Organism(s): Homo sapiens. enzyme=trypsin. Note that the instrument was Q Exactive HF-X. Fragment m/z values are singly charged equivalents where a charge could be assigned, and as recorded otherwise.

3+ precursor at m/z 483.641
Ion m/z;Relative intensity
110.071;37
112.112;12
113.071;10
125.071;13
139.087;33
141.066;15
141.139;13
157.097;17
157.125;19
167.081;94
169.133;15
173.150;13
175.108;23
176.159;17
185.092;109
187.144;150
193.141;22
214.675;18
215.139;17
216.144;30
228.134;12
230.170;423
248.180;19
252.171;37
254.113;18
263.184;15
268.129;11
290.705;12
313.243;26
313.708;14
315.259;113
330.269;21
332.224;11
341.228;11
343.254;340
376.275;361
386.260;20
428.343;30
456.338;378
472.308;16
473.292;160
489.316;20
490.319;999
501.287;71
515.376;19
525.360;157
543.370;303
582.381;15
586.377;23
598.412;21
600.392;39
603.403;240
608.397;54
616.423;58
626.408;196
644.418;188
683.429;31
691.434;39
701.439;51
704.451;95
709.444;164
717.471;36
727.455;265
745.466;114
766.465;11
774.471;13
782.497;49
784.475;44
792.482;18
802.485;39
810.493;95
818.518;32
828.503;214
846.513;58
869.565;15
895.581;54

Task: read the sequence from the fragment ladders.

Given a precursor m/z of 483.641 and a charge of 3+, the neutral mass equals 1447.901 Da.

y series | from C-terminus | start H2O + H+ (19.018):
y1 376.275: +357.257 = K(+229.16)
y2 490.319: +114.044 = N
y3 603.403: +113.084 = L/I
y4 704.451: +101.048 = T
How far from the last y ion to MH+? 744.46 = a gap (residues unknown)

b series, N-terminal residue first, counted from a proton (1.007):
b1 343.254: +342.247 = L/I with the terminal +229.16
b2 456.338: +113.084 = L/I
b3 543.370: +87.032 = S
b4 644.418: +101.048 = T
b5 745.466: +101.048 = T
b6 846.513: +101.047 = T
Step from the final b ion to the whole peptide (MH+ - H2O): 584.38 = a gap (residues unknown)

The assignment is [TMT6plex]-IISTTTLNK[TMT6plex], and calculation gives its mass as 1447.902 Da. Caveat: nothing in these steps tells L from I.

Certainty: 99%
What each peak is:
* 376.275 = y1+
* 490.319 = y2+
* 603.403 = y3+
* 704.451 = y4+
* 343.254 = b1+
* 456.338 = b2+
* 543.370 = b3+
* 644.418 = b4+
* 745.466 = b5+
* 846.513 = b6+
* 472.308 = y2-H2O+
* 473.292 = y2-NH3+
* 586.377 = y3-NH3+
* 525.360 = b3-H2O+
* 626.408 = b4-H2O+
* 727.455 = b5-H2O+
* 828.503 = b6-H2O+
* 315.259 = a1+
* 428.343 = a2+
* 515.376 = a3+
* 616.423 = a4+
* 717.471 = a5+
* 818.518 = a6+
* 187.144 = int. TL-CO
* 215.139 = int. TL
* 228.134 = int. LN
* 230.170 = cleaved tag